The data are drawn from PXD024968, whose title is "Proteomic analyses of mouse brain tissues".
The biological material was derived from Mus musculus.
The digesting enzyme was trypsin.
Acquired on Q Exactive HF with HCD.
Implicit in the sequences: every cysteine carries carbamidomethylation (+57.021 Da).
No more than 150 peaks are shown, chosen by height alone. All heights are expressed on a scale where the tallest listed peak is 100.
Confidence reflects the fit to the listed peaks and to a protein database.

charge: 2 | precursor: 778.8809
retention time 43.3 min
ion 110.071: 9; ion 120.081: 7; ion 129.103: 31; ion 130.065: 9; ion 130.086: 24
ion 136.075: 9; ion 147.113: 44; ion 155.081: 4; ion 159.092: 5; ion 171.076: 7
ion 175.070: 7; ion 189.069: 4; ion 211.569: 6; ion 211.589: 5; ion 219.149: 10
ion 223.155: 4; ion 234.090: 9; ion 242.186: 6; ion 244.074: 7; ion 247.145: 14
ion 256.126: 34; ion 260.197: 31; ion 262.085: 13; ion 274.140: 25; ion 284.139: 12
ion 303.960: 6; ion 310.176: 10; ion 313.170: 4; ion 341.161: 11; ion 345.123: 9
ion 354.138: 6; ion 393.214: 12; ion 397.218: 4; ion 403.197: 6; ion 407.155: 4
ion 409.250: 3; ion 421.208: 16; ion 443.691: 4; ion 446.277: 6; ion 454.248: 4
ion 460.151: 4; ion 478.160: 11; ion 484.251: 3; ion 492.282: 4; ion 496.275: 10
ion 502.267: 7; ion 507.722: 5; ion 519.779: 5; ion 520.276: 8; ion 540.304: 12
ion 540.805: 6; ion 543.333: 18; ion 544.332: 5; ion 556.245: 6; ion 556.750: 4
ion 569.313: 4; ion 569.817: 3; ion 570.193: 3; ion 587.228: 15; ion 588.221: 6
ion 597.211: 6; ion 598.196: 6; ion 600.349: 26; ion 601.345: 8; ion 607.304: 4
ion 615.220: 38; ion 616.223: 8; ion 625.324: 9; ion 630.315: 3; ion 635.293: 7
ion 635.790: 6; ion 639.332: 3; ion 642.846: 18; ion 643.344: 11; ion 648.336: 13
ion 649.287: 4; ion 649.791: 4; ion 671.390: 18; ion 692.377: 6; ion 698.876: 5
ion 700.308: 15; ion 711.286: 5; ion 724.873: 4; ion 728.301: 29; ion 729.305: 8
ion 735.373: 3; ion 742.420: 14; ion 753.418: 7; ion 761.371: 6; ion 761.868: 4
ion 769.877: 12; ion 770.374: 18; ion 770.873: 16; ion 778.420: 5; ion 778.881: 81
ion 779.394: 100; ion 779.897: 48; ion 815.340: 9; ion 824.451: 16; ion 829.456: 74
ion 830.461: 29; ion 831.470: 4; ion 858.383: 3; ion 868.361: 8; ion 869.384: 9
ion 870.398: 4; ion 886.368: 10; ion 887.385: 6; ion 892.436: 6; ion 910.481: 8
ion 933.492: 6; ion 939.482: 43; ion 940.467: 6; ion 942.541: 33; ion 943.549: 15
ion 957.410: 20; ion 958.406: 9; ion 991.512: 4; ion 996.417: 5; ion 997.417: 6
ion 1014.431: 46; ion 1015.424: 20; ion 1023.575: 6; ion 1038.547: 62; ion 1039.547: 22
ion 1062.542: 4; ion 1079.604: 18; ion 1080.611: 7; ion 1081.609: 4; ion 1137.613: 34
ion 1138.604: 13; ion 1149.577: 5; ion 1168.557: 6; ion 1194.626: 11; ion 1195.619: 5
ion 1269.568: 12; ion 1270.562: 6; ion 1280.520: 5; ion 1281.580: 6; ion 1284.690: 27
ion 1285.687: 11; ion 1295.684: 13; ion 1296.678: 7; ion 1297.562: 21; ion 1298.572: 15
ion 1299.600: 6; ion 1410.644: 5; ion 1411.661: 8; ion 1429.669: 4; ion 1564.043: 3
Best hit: CTTDHISAAGPWLK (prob. 0.99)
Modifications: only the fixed ones | Formula: C68H105N19O21S | Theoretical neutral mass: 1555.7453 Da | Precursor mass error: +1.2 ppm | Bond coverage: 12 of 13 | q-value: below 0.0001
Matched peaks:
147.113: y1
260.197: y2
446.277: y3
543.333: y4
600.349: y5
671.390: y6
742.420: y7
829.456: y8
942.541: y9
1079.604: y10
540.304: y10++
1194.626: y11
1295.684: y12
648.336: y12++
262.085: b2
478.160: b4
615.220: b5
728.301: b6
815.340: b7
886.368: b8
443.691: b8++
957.410: b9
1014.431: b10
507.722: b10++
556.245: b11++
1297.562: b12
649.287: b12++
1410.644: b13
129.103: y1-H2O
130.086: y1-NH3
242.186: y2-H2O
639.332: y12-H2O++
244.074: b2-H2O
345.123: b3-H2O
460.151: b4-H2O
597.211: b5-H2O
868.361: b8-H2O
996.417: b10-H2O
234.090: a2
587.228: a5
700.308: a6
858.383: a8
1269.568: a12
769.877: p-H2O++
770.374: p-NH3++
778.881: p++
155.081: internal GP
284.139: internal PW
341.161: internal GPW
354.138: internal TDH
454.248: internal GPWL
110.071: immonium H
159.092: immonium W
540.805: y10++ isotope
544.332: y4 isotope
556.750: b11++ isotope
616.223: b5 isotope
649.791: b12++ isotope
729.305: b6 isotope
770.873: p-NH3++ isotope
830.461: y8 isotope
831.470: y8 2nd isotope
943.549: y9 isotope
958.406: b9 isotope
997.417: b10-H2O isotope
1080.611: y10 isotope
1081.609: y10 2nd isotope
1195.619: y11 isotope
1270.562: a12 isotope
1296.678: y12 isotope
1298.572: b12 isotope